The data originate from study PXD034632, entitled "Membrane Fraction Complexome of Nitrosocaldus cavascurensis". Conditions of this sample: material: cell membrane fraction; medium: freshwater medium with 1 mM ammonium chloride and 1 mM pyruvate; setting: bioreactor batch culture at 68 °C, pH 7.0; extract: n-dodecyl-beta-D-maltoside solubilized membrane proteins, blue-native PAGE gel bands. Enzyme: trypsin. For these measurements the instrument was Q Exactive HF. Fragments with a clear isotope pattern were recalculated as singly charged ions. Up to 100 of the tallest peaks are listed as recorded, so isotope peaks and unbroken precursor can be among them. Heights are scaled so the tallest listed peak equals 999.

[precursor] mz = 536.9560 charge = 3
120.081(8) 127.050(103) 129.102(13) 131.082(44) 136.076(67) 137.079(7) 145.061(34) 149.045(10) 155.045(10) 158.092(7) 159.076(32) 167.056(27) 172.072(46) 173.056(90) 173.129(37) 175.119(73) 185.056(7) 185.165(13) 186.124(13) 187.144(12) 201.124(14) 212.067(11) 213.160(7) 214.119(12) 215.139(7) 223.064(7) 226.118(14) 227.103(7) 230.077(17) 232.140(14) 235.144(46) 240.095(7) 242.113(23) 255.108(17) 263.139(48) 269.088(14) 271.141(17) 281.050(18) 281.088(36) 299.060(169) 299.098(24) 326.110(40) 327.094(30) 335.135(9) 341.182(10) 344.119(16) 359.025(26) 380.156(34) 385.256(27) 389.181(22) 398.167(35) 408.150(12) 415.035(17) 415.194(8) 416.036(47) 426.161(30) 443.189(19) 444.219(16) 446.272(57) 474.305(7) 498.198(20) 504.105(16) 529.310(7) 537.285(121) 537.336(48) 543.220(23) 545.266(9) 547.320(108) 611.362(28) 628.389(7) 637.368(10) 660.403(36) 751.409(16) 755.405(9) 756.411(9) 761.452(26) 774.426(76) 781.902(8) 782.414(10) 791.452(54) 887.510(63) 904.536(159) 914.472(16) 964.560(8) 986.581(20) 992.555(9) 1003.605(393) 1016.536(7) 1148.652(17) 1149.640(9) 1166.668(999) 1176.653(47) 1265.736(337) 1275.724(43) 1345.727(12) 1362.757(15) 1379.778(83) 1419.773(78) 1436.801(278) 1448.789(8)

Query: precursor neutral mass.
It is 1607.846 Da, since (m/z − 1.00728) × 3 gives that value.

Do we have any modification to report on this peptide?
None.

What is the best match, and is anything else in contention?
GDGNVYVIYSRPIR
Chance of being right: 0.99

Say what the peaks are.
136.076,immonium Y
137.079,immonium Y isotope
145.061,a2
155.045,b2-H2O
158.092,y1-NH3
172.072,int(GN)
173.056,b2
175.119,y1
185.165,int(VI-CO)
186.124,int(NV-CO)
212.067,b3-H2O
213.160,int(VI)
214.119,int(NV)
230.077,b3
235.144,int(VY-CO)
263.139,int(VY)
271.141,int(GNV)
326.110,b4-H2O
327.094,b4-NH3
344.119,b4
385.256,y3
415.194,a5
426.161,b5-NH3
443.189,b5
611.362,y5-NH3
628.389,y5
774.426,y6-NH3
791.452,y6
887.510,y7-NH3
904.536,y7
986.581,y8-NH3
1003.605,y8
1148.652,y9-H2O
1149.640,y9-NH3
1166.668,y9
1265.736,y10
1362.757,y11-NH3
1379.778,y11
1419.773,y12-NH3
1436.801,y12

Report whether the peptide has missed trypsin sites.
Missed sites: 0.